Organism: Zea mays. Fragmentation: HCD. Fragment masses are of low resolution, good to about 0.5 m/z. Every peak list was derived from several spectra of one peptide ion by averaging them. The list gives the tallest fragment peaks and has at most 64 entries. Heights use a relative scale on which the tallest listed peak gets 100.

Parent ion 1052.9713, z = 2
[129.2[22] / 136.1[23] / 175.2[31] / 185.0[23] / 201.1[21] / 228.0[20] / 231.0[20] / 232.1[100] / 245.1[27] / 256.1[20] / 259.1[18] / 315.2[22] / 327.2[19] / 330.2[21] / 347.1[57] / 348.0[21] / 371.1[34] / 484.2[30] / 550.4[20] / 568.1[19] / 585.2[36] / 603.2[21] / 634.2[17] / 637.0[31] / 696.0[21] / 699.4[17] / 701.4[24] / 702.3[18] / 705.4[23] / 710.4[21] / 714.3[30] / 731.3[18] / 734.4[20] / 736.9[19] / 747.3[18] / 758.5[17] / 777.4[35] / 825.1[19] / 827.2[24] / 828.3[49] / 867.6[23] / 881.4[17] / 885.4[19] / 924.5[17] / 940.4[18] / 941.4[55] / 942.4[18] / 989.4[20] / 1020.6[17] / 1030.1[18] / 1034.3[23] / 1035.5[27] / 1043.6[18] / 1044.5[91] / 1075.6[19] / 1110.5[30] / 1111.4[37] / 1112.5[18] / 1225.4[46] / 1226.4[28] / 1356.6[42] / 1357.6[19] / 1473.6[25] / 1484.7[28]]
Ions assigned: 175.2 = y1, 232.1 = y2, 347.1 = y3, 484.2 = y4, 585.2 = y5, 714.3 = y6, 828.3 = y7, 941.4 = y8, 1111.4 = y10, 1225.4 = y11, 1356.6 = y12, 1484.7 = y13, 256.1 = b3, 371.1 = b4, 603.2 = b6-H2O, 731.3 = b7-H2O, 1034.3 = b10-NH3, 228.0 = a3, 136.1 = imm Y, 942.4 = y8 iso1, 1112.5 = y10 iso1, 1226.4 = y11 iso1, 1357.6 = y12 iso1
Best match: GPTDSYQMNGIINETHN(deam)GR (high)
Modified residues: deamidation on N17; Backbone bonds with an ion: 14 of 18; Order not fixed by the main ion series: G1-T3, S5-Y6, G10-I11